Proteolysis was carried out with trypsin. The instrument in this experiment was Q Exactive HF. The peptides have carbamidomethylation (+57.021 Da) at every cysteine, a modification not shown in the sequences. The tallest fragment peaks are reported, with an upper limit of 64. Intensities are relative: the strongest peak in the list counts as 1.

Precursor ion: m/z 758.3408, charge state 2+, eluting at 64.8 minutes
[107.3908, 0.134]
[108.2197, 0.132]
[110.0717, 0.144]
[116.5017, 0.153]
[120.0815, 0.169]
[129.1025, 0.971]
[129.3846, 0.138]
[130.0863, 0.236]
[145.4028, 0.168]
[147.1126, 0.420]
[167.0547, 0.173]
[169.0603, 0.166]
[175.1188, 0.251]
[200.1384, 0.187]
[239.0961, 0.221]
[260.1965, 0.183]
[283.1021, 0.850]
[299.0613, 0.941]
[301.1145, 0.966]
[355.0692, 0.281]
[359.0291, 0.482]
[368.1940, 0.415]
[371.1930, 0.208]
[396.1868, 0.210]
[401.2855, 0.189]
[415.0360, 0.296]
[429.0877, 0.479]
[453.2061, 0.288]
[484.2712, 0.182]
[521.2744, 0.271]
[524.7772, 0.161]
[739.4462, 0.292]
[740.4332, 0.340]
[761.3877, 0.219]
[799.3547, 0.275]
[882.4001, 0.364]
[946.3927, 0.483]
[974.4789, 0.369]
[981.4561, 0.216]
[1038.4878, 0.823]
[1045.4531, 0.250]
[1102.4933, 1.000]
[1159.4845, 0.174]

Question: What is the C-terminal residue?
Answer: The residue is lysine (K).

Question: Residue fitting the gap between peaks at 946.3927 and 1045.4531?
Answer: The gap is 99.0604, which matches valine (V), residue mass 99.0684.

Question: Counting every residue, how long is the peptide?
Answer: The peptide is 13 residues long.

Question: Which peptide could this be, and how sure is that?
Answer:
  EGNIGVM(+15.99)DYM(+15.99)NIK, probable

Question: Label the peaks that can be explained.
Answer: 129.1025 y1-18, 130.0863 y1-17, 147.1126 y1, 169.0603 b2-18, 260.1965 y2, 283.1021 b3-18, 301.1145 b3, 396.1868 b4-18, 453.2061 b5-18, 521.2744 y4, 799.3547 y6, 882.4001 y7-64, 946.3927 y7, 1038.4878 y9-64, 1045.4531 y8, 1102.4933 y9

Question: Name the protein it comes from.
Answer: Flotillin-like protein FloA (floA, A0ABM5LZ58), residues 293 to 305.

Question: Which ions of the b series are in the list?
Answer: b3.

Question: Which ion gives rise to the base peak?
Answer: m/z 1102.4933 represents y9, namely the last 9 residues (GVMDYMNIK), charge 1+.